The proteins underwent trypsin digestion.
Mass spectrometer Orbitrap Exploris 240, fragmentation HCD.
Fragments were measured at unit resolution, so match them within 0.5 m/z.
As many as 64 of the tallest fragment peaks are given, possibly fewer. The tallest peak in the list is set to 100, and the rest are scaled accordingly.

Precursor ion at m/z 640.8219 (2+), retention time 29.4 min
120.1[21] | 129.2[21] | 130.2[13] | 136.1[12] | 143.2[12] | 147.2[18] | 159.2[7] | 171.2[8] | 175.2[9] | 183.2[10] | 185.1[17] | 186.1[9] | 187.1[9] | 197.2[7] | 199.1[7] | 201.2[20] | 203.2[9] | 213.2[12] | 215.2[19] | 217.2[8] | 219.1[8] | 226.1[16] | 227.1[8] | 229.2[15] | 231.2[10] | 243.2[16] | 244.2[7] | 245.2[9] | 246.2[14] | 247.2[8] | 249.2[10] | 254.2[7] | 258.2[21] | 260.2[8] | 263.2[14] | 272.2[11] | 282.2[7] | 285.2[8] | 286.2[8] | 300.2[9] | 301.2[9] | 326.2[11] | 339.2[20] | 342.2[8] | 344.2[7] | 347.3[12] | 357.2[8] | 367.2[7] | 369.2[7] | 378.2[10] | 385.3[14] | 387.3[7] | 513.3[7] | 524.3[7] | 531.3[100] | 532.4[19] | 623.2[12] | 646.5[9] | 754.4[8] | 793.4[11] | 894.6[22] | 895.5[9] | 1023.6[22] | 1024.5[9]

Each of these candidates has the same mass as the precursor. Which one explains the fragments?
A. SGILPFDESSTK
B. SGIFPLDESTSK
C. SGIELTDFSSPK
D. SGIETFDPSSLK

Option: D; peptide: SGIETFDPSSLK. b and y ions matched in the spectrum: 3 for A, 3 for B, 6 for C and 10 for D.

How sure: near certain
What each peak is:
y1	147.2
y2	260.2
y3	347.3
y5	531.3
y6	646.5
y7	793.4
y8	894.6
y9	1023.6
b3	258.2
b4	387.3
y1-H2O	129.2
y5-H2O	513.3
b4-H2O	369.2
F immonium	120.1
y5 iso1	532.4
y8 iso1	895.5
y9 iso1	1024.5